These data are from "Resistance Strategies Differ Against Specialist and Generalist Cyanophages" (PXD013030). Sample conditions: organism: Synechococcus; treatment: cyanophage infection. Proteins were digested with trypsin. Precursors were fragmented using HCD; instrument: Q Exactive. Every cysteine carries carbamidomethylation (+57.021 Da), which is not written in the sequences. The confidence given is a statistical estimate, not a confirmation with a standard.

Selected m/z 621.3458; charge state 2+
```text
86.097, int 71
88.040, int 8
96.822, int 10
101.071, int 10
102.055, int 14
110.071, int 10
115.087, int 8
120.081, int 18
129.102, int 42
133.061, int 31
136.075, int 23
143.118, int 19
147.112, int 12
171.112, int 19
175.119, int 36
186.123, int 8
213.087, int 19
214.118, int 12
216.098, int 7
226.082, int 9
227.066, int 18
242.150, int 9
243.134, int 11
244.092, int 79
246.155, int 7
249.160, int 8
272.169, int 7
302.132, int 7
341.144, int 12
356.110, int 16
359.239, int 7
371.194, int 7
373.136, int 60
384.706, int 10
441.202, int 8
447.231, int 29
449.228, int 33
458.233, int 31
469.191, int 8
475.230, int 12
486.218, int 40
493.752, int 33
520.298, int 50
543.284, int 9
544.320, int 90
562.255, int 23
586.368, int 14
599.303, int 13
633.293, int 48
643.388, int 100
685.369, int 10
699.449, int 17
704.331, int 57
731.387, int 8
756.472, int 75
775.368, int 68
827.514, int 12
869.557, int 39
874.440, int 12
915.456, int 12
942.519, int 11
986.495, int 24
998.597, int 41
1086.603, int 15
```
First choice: DQELLVGQLAR, 99%
Molecular formula: C53H92N16O18
Theoretical neutral mass: 1240.6776 Da
Mass error: -0.4 ppm
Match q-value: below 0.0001
Explained peaks:
| m/z | ion |
|---|---|
| 175.119 | y1 |
| 246.155 | y2 |
| 359.239 | y3 |
| 544.320 | y5 |
| 643.388 | y6 |
| 756.472 | y7 |
| 869.557 | y8 |
| 998.597 | y9 |
| 244.092 | b2 |
| 373.136 | b3 |
| 486.218 | b4 |
| 599.303 | b5 |
| 226.082 | b2-H2O |
| 227.066 | b2-NH3 |
| 356.110 | b3-NH3 |
| 469.191 | b4-NH3 |
| 88.040 | a1 |
| 216.098 | a2 |
| 242.150 | int QL |
| 243.134 | int EL |
| 371.194 | int QEL |
| 86.097 | immonium L/I |
| 101.071 | immonium Q |
| 102.055 | immonium E |